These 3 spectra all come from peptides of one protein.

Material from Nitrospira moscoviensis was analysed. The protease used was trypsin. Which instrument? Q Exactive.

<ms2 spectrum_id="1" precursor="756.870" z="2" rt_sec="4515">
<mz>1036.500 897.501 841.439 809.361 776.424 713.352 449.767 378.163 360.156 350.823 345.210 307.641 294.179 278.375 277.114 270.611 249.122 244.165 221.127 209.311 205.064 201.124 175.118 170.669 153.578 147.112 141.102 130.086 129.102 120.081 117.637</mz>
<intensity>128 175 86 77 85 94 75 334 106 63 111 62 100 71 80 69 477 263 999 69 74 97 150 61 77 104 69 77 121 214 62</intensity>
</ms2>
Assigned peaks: y1 = 147.112; y2 = 244.165; y3 = 345.210; y7 = 776.424; y9 = 1036.500; b2 = 249.122; b3 = 378.163; y1-H2O = 129.102; y1-NH3 = 130.086; b3-H2O = 360.156; a2 = 221.127; FE internal = 277.114; imm. F = 120.081
Call: TFEVMEVGQFTPK
Probability correct: 99%

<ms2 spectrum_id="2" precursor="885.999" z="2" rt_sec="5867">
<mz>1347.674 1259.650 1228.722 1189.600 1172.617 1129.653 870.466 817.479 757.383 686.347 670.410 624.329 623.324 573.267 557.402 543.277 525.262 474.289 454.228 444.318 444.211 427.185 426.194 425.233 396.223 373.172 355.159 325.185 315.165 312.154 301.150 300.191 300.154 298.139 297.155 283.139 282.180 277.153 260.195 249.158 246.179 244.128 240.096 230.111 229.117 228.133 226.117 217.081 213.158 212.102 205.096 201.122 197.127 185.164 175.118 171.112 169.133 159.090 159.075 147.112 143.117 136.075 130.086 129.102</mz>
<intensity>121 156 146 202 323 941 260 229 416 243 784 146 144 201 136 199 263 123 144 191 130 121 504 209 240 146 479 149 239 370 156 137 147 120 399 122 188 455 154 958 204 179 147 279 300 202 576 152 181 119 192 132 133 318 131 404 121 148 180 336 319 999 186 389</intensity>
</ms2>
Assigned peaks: y1 = 147.112; y2 = 260.195; y4 = 444.318; y5 = 557.402; y10 = 1129.653; y11 = 1228.722; b2 = 171.112; b3 = 228.133; b4 = 315.165; b6 = 543.277; y1-H2O = 129.102; y1-NH3 = 130.086; b4-H2O = 297.155; b5-H2O = 396.223; b6-H2O = 525.262; b7-H2O = 624.329; a2 = 143.117; VGS-H2O internal = 226.117; VGS internal = 244.128; VPQ internal = 325.185; PQE internal = 355.159; GSVE internal = 373.172; PQEA internal = 426.194; EVPQ internal = 454.228; PQEAF internal = 573.267; PQEAFL internal = 686.347
Call: AVGSVEVPQEAFLAILK
Probability correct: 99%

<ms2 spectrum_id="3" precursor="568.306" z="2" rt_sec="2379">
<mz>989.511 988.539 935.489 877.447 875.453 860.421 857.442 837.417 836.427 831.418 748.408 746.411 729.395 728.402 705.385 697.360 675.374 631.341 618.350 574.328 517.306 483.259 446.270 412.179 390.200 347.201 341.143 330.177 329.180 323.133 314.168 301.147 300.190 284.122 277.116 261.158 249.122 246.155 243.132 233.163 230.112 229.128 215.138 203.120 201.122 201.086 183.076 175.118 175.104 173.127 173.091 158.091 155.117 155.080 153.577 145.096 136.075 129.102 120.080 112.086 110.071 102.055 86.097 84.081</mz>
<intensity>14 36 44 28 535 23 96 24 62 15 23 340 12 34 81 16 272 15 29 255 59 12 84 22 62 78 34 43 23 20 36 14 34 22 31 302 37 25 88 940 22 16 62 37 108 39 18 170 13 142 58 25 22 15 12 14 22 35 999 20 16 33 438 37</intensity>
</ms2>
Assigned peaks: y1 = 175.118; y2 = 246.155; y3 = 347.201; y4 = 446.270; y5 = 517.306; y6 = 574.328; y7 = 675.374; y8 = 746.411; y9 = 875.453; y10 = 988.539; b2 = 261.158; b3 = 390.200; y1-NH3 = 158.091; y2-NH3 = 229.128; y3-NH3 = 330.177; y8-H2O = 728.402; y9-H2O = 857.442; a2 = 233.163; AT-CO internal = 145.096; AT-H2O internal = 155.080; AT internal = 173.091; EA-H2O internal = 183.076; EA internal = 201.086; LE-CO internal = 215.138; ATG internal = 230.112; LE internal = 243.132; ATGA internal = 301.147; LEA internal = 314.168; TGAV internal = 329.180; imm. L/I = 86.097; imm. E = 102.055; imm. R-NH3 = 112.086; imm. F = 120.080
Call: FLEATGAVTAR
Probability correct: 99%
Probably mixed in: SIVMSGATTIR, charge 2, m/z 568.31; its peaks: b2 = 201.122; b3 = 300.190; y6 = 618.350; y7 = 705.385; y8 = 836.427; y9 = 935.489

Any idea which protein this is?
Elongation factor 4 (lepA, A0A0K2GGF0).

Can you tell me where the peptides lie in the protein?
FLEATGAVTAR (25-35), TFEVMEVGQFTPK (232-244), AVGSVEVPQEAFLAILK (579-595).

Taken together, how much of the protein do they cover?
The protein has 599 residues and they cover 41 of them (7%).